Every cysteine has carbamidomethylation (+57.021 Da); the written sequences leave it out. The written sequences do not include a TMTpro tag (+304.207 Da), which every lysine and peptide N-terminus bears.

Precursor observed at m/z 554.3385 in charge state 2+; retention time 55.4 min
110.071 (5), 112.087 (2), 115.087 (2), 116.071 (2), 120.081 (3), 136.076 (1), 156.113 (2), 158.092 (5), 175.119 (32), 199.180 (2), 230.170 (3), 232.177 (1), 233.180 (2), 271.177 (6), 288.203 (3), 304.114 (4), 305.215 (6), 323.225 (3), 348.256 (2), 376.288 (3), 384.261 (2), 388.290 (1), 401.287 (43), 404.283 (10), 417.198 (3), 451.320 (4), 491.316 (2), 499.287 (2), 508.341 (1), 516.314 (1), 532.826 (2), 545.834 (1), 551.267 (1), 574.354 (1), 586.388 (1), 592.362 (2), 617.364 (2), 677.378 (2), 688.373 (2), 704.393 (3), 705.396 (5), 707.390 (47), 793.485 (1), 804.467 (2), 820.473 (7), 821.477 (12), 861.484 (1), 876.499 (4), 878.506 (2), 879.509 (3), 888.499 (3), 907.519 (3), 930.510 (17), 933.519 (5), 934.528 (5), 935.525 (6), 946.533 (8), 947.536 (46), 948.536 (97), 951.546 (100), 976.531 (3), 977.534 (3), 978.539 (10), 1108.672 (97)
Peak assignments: 175.119 = y1, 288.203 = y2, 401.287 = y3, 516.314 = y4, 617.364 = y5, 704.393 = y6, 404.283 = b1, 491.316 = b2, 592.362 = b3, 707.390 = b4, 820.473 = b5, 158.092 = y1-NH3, 271.177 = y2-NH3, 384.261 = y3-NH3, 499.287 = y4-NH3, 574.354 = b3-H2O, 376.288 = a1, 304.114 = int(STD), 417.198 = int(STDL), 112.087 = R-NH3 immonium, 305.215 = intact tag
Likeliest peptide: VSTDLLR, high, 99%
Monoisotopic mass: 1106.6620 Da | Explained intensity: 28% | Backbone bonds with an ion: 6 of 6 | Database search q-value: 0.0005 | Species: Rattus norvegicus | Neutral mass: 1106.662 Da | Order not fixed by the main ion series: none

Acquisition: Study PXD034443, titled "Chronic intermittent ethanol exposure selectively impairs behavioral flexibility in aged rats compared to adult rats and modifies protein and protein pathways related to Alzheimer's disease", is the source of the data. The biological material was derived from Rattus norvegicus. The sample: material: hippocampus; time: aged (70 weeks old at start); tmt mix: ethanol gavage and water gavage rats; fraction: 4. Protein cleavage by trypsin. Which instrument? Q Exactive HF.